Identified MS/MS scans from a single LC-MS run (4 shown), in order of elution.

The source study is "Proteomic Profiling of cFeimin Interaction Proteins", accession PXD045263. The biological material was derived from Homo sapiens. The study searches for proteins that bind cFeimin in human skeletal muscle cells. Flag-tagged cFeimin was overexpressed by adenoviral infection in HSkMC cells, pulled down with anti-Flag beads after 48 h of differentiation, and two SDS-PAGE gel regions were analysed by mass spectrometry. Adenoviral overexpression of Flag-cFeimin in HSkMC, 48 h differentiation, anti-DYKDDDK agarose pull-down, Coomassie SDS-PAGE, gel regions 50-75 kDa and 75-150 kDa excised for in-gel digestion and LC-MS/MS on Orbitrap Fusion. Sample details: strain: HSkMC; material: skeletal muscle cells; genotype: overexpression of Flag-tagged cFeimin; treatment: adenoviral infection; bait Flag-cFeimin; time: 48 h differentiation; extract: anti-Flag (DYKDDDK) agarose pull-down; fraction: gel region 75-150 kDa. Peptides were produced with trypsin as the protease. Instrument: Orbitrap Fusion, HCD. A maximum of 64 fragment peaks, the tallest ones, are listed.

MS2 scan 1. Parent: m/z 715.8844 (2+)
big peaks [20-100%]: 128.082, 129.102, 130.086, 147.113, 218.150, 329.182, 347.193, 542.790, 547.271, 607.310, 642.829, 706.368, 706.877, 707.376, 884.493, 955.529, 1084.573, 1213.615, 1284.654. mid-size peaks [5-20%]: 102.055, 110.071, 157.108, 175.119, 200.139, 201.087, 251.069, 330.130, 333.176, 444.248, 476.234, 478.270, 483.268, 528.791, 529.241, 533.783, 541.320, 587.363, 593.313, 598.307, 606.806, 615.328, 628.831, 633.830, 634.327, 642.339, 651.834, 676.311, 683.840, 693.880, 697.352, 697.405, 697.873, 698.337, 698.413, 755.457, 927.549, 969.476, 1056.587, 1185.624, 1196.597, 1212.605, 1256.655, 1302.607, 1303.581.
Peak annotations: 147.113 is y1, 218.150 is y2, 347.193 is y3, 476.234 is y4, 547.271 is y5, 676.311 is y6, 541.320 is b4, 755.457 is b6, 884.493 is b7, 955.529 is b8, 478.270 is b8^2, 1084.573 is b9, 542.790 is b9^2, 1213.615 is b10, 607.310 is b10^2, 1284.654 is b11, 642.829 is b11^2, 129.102 is y1-H2O, 130.086 is y1-NH3, 200.139 is y2-H2O, 329.182 is y3-H2O, 1256.655 is y11-H2O, 628.831 is y11-H2O^2, 533.783 is b9-H2O^2, 1196.597 is b10-NH3, 598.307 is b10-H2O^2, 633.830 is b11-H2O^2, 1185.624 is a10, 706.877 is precursor-H2O^2, 707.376 is precursor-NH3^2, 201.087 is int. EA, 330.130 is int. EAE, 102.055 is immonium E, 634.327 is b11-H2O^2 M+1
Assignment: RKQQTLEAEEAK [0.99]
Calculated monoisotopic mass: 1429.7525 Da
Intensity explained: 78%
Organism: Homo sapiens

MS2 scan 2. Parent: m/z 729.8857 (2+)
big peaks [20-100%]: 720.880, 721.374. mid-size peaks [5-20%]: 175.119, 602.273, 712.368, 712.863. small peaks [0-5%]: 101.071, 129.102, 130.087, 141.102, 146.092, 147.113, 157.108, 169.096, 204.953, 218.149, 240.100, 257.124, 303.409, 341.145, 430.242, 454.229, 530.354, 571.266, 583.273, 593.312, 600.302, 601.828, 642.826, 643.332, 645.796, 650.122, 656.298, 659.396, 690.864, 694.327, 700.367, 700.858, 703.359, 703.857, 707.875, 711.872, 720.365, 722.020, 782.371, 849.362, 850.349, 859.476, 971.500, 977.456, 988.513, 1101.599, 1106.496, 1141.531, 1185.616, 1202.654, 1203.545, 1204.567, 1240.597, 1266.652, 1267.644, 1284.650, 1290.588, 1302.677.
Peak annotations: 175.119 is y1, 530.354 is y4, 659.396 is y5, 859.476 is y7, 430.242 is y7^2, 988.513 is y8, 1101.599 is y9, 1202.654 is y10, 601.828 is y10^2, 257.124 is b2, 600.302 is b5, 1284.650 is b11, 642.826 is b11^2, 157.108 is y1-H2O, 971.500 is y8-NH3, 1185.616 is y10-NH3, 593.312 is y10-NH3^2, 240.100 is b2-NH3, 341.145 is b3-NH3, 454.229 is b4-NH3, 583.273 is b5-NH3, 782.371 is b7-H2O, 1266.652 is b11-H2O, 1267.644 is b11-NH3, 101.071 is a1, 720.880 is precursor-H2O^2, 721.374 is precursor-NH3^2, 643.332 is b11^2 M+1
Assignment: QQTLEAEEAKRR [0.99]
Calculated monoisotopic mass: 1457.7587 Da
Intensity explained: 68%
Organism: Homo sapiens

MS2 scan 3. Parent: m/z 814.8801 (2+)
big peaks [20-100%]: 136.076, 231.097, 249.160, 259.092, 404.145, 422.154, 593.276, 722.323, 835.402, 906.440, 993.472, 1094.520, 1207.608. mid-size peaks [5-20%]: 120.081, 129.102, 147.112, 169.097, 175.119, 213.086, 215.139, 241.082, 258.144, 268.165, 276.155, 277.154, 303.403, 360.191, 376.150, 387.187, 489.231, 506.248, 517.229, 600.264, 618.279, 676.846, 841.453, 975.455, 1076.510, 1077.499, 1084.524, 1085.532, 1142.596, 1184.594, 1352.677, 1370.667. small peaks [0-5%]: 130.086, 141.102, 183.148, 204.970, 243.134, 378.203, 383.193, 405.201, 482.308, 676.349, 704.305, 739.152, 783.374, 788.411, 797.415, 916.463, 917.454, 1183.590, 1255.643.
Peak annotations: 147.112 is y1, 276.155 is y2, 405.201 is y3, 506.248 is y4, 593.276 is y5, 722.323 is y6, 835.402 is y7, 906.440 is y8, 993.472 is y9, 1094.520 is y10, 1207.608 is y11, 1370.667 is y12, 259.092 is b2, 422.154 is b3, 129.102 is y1-H2O, 130.086 is y1-NH3, 258.144 is y2-H2O, 387.187 is y3-H2O, 704.305 is y6-H2O, 975.455 is y9-H2O, 1076.510 is y10-H2O, 1077.499 is y10-NH3, 241.082 is b2-H2O, 404.145 is b3-H2O, 517.229 is b4-H2O, 618.279 is b5-H2O, 231.097 is a2, 215.139 is int. IT, 243.134 is int. LE, 249.160 is int. YI-CO, 277.154 is int. YI, 360.191 is int. YIT-H2O, 378.203 is int. YIT, 136.076 is immonium Y
Assignment: EEYITSALESTEEK [0.99]
Calculated monoisotopic mass: 1627.7465 Da
Intensity explained: 79%
Organism: Homo sapiens

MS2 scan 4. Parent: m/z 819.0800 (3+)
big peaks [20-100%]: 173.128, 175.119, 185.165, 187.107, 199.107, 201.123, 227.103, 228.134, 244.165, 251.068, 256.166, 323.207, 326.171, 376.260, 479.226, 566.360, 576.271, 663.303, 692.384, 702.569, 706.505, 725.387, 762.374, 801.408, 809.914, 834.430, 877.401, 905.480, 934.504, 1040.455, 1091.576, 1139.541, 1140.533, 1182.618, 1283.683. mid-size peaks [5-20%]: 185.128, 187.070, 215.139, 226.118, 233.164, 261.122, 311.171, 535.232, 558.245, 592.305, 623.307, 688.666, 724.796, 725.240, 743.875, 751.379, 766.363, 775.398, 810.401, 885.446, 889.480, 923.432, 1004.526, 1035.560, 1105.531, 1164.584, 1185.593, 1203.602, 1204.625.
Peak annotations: 175.119 is y1, 576.271 is y6, 663.303 is y7, 762.374 is y8, 877.401 is y9, 1040.455 is y10, 1139.541 is y11, 1203.602 is b12, 1185.593 is b12-H2O
Assignment: VASTENGIIFGNIVYDVSGAASDR [0.90]
Calculated monoisotopic mass: 2454.2027 Da
Intensity explained: 25%
Organism: Homo sapiens